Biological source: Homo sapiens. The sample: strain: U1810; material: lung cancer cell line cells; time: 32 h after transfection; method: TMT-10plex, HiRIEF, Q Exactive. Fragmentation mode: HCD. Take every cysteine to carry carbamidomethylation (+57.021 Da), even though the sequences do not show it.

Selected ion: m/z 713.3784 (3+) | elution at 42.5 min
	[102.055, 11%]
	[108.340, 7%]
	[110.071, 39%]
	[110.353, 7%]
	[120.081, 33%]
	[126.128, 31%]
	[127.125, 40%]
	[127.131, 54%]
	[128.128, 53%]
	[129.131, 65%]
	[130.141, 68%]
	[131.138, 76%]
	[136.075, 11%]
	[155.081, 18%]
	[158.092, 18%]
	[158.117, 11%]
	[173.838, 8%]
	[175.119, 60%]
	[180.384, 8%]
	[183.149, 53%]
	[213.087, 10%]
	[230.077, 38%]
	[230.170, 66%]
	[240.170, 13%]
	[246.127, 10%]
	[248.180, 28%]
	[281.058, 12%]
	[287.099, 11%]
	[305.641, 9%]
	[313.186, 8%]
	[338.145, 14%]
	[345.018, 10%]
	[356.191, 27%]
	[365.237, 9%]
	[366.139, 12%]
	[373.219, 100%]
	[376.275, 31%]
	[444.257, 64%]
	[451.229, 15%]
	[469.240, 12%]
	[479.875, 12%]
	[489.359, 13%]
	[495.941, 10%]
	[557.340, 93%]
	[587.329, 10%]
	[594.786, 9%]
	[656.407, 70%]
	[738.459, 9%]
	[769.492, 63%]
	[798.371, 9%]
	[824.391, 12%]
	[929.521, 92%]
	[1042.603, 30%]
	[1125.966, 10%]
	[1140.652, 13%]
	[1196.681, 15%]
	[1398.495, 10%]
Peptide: (pyro)-QPYLERGDGPICLVLAPTR, fairly confident
Monoisotopic mass: 2137.0990 Da
Source protein: Probable ATP-dependent RNA helicase DDX17 (DDX17, Q92841)
Taxon: Homo sapiens
Neutral mass: 2137.113 Da
Residues the ladder does not order: Q1-D8, G9-P10, P17-T18
What each peak is:
  175.119 y1 +R
  373.219 y3 +PT
  444.257 y4 +A
  557.340 y5 +L
  656.407 y6 +V
  769.492 y7 +L
  929.521 y8 +C
  1042.603 y9 +I
  1196.681 y11 +GP
  158.092 y1-NH3
  356.191 y3-NH3
  230.077 int(GDG)
  102.055 immonium E
  136.075 immonium Y